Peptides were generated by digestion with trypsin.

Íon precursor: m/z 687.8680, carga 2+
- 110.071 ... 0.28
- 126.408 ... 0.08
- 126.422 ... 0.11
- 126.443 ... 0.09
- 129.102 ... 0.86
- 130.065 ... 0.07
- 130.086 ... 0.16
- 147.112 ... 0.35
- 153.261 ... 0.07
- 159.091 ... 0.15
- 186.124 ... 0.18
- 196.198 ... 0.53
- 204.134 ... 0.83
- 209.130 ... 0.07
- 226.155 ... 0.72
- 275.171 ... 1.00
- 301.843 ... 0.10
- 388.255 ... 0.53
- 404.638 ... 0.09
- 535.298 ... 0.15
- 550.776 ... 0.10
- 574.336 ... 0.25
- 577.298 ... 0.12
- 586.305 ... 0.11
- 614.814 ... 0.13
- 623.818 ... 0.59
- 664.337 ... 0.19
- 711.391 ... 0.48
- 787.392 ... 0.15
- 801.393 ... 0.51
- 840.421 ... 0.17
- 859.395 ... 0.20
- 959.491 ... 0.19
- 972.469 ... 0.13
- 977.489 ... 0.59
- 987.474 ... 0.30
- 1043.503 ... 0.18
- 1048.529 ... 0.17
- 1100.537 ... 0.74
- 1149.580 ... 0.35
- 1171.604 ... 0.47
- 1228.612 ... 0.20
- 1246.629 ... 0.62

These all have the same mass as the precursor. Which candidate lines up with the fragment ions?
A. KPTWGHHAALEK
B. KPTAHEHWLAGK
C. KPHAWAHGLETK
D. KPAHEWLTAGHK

B, i.e. KPTAHEHWLAGK. b and y ions matched: 8 for A, 22 for B, 7 for C and 7 for D.

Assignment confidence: 0.99
Assignments: 110.07 = H immonium; 129.10 = y1-H2O; 130.09 = y1-NH3; 147.11 = y1; 159.09 = W immonium; 186.12 = y2-H2O; 204.13 = y2; 209.13 = b2-NH3; 226.16 = b2; 275.17 = y3; 388.26 = y4; 535.30 = b5; 550.78 = b9++; 574.34 = y5; 577.30 = b10-H2O++; 586.31 = b10++; 614.81 = b11++; 623.82 = y11++; 664.34 = b6; 711.39 = y6; 801.39 = b7; 840.42 = y7; 959.49 = y8-H2O; 977.49 = y8; 987.47 = b8; 1048.53 = y9; 1149.58 = y10; 1171.60 = b10; 1228.61 = b11; 1246.63 = y11